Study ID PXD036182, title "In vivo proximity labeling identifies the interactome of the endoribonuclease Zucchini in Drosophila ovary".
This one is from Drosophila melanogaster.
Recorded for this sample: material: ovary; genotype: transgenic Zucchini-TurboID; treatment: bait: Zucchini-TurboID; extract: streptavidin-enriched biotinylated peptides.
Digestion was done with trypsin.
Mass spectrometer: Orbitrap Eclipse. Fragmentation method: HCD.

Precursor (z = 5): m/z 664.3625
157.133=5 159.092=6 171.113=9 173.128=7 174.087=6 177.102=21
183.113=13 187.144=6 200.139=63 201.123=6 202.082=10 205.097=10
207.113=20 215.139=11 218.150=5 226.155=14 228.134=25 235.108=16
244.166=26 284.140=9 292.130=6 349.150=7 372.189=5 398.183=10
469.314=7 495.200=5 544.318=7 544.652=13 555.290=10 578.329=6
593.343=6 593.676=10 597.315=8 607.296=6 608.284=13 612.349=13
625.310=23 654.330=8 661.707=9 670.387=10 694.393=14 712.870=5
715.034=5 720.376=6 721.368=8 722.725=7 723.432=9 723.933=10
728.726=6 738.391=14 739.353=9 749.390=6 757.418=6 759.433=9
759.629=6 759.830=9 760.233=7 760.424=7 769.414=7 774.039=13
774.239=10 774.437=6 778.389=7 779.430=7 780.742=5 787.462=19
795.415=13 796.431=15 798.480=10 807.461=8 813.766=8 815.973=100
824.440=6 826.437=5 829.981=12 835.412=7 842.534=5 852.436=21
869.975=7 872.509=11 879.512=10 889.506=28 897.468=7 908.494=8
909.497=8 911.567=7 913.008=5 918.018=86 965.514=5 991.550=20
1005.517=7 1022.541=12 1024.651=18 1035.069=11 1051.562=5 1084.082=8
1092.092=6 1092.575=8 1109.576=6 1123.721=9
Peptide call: NLPWNGGIIGLNSFGFGGANAHVILKSNPKPK
Certainty: 99%
PTMs: none
Molecular formula: C153H237N43O40
Calculated mass: 3316.7833 Da
Error: -2.2 ppm
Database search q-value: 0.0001
Ion assignments: 244.17 (y2), 469.31 (y4), 670.39 (y6), 798.48 (y7), 911.57 (y8), 1024.65 (y9), 1123.72 (y10), 723.43 (y13++), 787.46 (y15++), 815.97 (y16++), 544.32 (y16+++), 889.51 (y17++), 593.34 (y17+++), 918.02 (y18++), 612.35 (y18+++), 991.55 (y19++), 1035.07 (y20++), 1092.09 (y21++), 228.13 (b2), 625.31 (b5), 739.35 (b7), 852.44 (b8), 965.51 (b9), 1022.54 (b10), 226.16 (y2-H2O), 807.46 (y16-NH3++), 909.50 (y18-NH3++), 607.30 (b5-H2O), 608.28 (b5-NH3), 835.41 (b8-NH3), 1005.52 (b10-NH3), 200.14 (a2), 597.32 (a5), 824.44 (a8), 171.11 (int(GI)), 174.09 (int(NS-CO)), 177.10 (int(FG-CO)), 202.08 (int(NS)), 205.10 (int(FG)), 207.11 (int(SF-CO)), 235.11 (int(SF)), 284.14 (int(PW)), 292.13 (int(SFG)), 349.15 (int(NSF)), 372.19 (int(GLNS)), 398.18 (int(PWN)), 159.09 (imm. W), 544.65 (y16+++ M+1), 593.68 (y17+++ M+1), 723.93 (y13++ M+1)